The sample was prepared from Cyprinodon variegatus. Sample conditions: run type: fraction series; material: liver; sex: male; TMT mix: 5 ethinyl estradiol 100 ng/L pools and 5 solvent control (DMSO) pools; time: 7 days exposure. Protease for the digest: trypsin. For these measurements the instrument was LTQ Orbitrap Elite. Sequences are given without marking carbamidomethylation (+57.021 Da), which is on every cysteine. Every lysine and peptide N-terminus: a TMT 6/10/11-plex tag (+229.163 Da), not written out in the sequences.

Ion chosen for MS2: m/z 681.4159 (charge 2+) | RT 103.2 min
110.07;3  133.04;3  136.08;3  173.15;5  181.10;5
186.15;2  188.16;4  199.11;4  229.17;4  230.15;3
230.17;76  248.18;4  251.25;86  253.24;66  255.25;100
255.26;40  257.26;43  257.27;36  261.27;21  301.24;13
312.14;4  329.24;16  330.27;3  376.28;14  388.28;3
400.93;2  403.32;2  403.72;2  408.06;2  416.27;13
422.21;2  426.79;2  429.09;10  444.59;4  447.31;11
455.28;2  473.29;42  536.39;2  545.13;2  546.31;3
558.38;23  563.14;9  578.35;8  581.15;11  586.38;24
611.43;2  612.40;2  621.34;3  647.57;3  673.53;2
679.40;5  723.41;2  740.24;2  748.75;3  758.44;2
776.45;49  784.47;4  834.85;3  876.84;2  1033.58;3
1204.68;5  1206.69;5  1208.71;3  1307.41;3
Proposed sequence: VSGIPTMAK [0.99]
Mods: only the fixed ones; Precursor mass error: +1.4 ppm; Cleavages seen: 8 of 8; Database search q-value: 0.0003; Protein match: Agmatinase (putative) (A0A3Q2D0F0); Residues: 60-68; Taxon: Cyprinodon variegatus; Order taken from the database: none
Interpreted peaks: 230.17 is cleaved tag | 776.45 is y5 | 473.29 is b3 | 586.38 is b4 | 558.38 is a4 | 329.24 is b1 | 376.28 is y1 | 416.27 is b2 | 301.24 is a1 | 447.31 is y2 | 578.35 is y3 | 679.40 is y4 | 784.47 is b6 | 1033.58 is y8 | 388.28 is a2 | 758.44 is y5-H2O | 455.28 is b3-H2O